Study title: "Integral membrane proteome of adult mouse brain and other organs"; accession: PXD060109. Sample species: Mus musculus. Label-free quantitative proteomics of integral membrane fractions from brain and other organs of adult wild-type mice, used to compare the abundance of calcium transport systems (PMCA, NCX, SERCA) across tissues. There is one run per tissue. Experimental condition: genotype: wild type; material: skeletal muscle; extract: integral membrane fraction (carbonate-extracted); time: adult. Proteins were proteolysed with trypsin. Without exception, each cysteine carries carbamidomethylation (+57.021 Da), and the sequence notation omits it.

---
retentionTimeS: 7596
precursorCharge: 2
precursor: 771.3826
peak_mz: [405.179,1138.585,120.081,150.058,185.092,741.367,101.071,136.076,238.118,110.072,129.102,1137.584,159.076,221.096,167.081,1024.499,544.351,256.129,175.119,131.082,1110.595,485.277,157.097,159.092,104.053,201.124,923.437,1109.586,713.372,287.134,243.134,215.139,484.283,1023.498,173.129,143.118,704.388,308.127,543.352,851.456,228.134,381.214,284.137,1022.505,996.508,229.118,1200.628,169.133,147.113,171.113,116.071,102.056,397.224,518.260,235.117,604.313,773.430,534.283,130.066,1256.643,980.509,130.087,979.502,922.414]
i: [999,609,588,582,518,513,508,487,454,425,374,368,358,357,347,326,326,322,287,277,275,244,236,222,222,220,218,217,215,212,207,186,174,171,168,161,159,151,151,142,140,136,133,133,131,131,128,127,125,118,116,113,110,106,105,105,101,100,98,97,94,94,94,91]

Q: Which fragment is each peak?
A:
| m/z | ion |
|---|---|
| 101.071 | imm(Q) |
| 104.053 | imm(M) |
| 110.072 | imm(H) |
| 120.081 | imm(F) |
| 131.082 | a2 |
| 150.058 | y1 |
| 159.076 | b2 |
| 159.092 | imm(W) |
| 221.096 | y2 |
| 238.118 | internal PSA-H2O |
| 256.129 | internal PSA |
| 287.134 | b3 |
| 308.127 | y3 |
| 397.224 | internal PWL |
| 405.179 | y4 |
| 518.260 | y5 |
| 534.283 | internal LHPW |
| 604.313 | b6 |
| 713.372 | a7 |
| 741.367 | b7 |
| 996.508 | a9 |
| 1024.499 | b9 |
| 1109.586 | a10 |
| 1110.595 | a10 M+1 |
| 1137.584 | b10 |

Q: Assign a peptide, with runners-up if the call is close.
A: SAQFGLHPWLPSAM (confidence 99%)

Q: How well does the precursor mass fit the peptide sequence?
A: By calculation the m/z is 771.3821, which means an error of +0.6 ppm.

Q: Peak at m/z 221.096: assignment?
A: m/z 221.096 is due to y2, that is, the last 2 residues (AM), charge 1+.

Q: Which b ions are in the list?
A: b2, b3, b6, b7, b9 and b10.

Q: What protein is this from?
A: NADH-ubiquinone oxidoreductase chain 5 (Mtnd5, P03921), residues 224 to 237; the same sequence is also encoded elsewhere (other genes: 3).